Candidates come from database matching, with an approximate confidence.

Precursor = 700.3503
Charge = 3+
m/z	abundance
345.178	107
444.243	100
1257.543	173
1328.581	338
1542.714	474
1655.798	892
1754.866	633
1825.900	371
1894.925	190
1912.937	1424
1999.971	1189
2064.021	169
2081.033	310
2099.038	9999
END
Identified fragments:
y11	1257.54
y12	1328.58
y13	1542.71
y14	1655.80
y15	1754.87
y16	1825.90
y17	1912.94
y18	1999.97
b4	345.18
b5	444.24
y17-18	1894.93
p	2099.04
Top hit: VSSAVLK(+86.04)AAAHHYGAQC(+57.02)DK 0.40

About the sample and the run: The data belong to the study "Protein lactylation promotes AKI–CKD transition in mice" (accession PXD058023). This sample is of Mus musculus origin. The sample: material: kidney. The protease here was trypsin. Source instrument: timsTOF Pro. The peak lists were processed by MaxQuant, which moves fragments of known charge to their 1+ m/z.